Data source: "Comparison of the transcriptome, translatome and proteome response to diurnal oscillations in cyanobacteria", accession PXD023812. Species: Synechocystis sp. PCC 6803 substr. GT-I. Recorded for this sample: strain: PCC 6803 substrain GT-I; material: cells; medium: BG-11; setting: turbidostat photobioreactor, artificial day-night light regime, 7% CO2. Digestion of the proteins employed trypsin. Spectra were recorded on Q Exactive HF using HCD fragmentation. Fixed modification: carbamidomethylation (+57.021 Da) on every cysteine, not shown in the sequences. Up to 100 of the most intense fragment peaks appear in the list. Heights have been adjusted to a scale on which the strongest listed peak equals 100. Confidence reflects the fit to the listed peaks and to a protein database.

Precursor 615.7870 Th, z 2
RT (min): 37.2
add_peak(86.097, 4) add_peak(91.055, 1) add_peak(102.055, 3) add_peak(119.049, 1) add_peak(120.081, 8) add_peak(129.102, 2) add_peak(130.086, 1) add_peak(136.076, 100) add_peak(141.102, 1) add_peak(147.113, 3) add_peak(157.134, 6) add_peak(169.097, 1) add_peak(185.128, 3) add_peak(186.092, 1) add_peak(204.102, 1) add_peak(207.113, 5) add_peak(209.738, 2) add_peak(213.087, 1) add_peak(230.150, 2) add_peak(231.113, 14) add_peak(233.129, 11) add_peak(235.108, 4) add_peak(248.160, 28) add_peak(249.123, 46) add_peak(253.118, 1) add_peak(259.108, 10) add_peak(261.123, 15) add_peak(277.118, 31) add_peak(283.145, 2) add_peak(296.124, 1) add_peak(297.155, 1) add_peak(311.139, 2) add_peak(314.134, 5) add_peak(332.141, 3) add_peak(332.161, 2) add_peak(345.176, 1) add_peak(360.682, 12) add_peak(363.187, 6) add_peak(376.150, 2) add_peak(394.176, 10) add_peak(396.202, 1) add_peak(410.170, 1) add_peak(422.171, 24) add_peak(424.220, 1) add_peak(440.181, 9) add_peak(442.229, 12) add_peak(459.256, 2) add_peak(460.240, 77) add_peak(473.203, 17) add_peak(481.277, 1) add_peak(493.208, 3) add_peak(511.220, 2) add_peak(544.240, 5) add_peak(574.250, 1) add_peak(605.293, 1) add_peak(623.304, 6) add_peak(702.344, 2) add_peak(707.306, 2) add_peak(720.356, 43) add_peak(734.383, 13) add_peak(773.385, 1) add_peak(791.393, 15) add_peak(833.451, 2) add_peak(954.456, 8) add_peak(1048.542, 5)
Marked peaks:
102.055	a1+
120.081	immonium F
129.102	y1-H2O+
130.086	y1-NH3+
136.076	immonium Y
141.102	internal AP-CO
147.113	y1+
169.097	internal AP
207.113	internal YA-CO
213.087	internal PN[+0.9840]
230.150	y2-H2O+
233.129	internal PY-CO
235.108	internal YA
248.160	y2+
249.123	a2+
259.108	b2-H2O+
261.123	internal PY
277.118	b2+
283.145	internal FY-CO
296.124	internal PN[+0.9840]T-H2O
311.139	internal FY
314.134	internal PN[+0.9840]T
332.161	internal YAP
345.176	y3-H2O+
360.682	y6++
363.187	y3+
376.150	internal YPN[+0.9840]
396.202	y7++
422.171	b3-H2O+
440.181	b3+
442.229	y4-H2O+
460.240	y4+
473.203	internal PYPN[+0.9840]
493.208	b4-H2O+
511.220	b4+
574.250	internal PYPN[+0.9840]T
605.293	y5-H2O+
623.304	y5+
702.344	y6-H2O+
720.356	y6+
773.385	y7-H2O+
791.393	y7+
954.456	y8+
Call: EFYAPYPN[+0.9840]TK, high
Precursor mass error: -0.8 ppm
Matched intensity: 87%
Taxon: Synechocystis sp.
Residues the ladder does not order: E1-F2